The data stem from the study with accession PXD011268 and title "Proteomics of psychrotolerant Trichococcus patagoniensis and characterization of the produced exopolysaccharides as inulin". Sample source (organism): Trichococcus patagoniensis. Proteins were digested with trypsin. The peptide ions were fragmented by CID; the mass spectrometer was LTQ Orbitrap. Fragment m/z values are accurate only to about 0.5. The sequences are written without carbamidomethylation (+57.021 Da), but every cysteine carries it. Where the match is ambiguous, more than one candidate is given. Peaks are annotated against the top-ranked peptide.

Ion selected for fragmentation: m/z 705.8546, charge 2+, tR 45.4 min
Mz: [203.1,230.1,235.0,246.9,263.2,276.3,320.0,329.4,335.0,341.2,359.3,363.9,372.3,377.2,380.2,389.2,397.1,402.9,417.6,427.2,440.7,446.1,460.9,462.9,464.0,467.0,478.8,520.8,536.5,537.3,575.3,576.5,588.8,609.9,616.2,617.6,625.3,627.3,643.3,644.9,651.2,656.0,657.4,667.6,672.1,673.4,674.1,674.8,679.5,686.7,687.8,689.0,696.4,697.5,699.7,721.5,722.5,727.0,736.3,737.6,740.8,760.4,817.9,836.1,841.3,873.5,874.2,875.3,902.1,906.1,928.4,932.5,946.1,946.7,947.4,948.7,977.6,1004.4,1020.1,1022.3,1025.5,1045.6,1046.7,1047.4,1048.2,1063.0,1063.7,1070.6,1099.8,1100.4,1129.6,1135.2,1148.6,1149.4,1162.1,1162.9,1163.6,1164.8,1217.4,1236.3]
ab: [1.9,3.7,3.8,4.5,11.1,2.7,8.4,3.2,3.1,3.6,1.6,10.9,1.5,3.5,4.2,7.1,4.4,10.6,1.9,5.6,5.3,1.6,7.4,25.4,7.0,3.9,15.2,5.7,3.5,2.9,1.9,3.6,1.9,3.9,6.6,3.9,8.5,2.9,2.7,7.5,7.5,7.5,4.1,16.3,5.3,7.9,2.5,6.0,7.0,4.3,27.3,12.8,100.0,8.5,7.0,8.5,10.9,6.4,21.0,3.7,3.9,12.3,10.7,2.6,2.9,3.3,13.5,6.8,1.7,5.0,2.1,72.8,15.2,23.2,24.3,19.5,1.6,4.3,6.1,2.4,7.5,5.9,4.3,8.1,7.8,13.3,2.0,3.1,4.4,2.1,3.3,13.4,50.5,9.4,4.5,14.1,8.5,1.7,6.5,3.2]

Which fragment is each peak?
m/z 263.2: b2
m/z 276.3: y2
m/z 363.9: b3
m/z 389.2: y3
m/z 536.5: y4
m/z 651.2: y5
m/z 696.4: prec-18^2
m/z 722.5: y6
m/z 760.4: b7
m/z 932.5: y8
m/z 1004.4: b9-18
m/z 1022.3: b9
m/z 1047.4: y9
m/z 1148.6: y10
m/z 1149.4: y10+i

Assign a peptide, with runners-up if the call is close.
#1 VM[Dioxidation]TDPIADFLTR (probable)

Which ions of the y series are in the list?
y2, y3, y4, y5, y6, y8, y9 and y10.

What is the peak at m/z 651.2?
The peak at m/z 651.2 comes from y5, that is, the last 5 residues (DFLTR), charge 1+.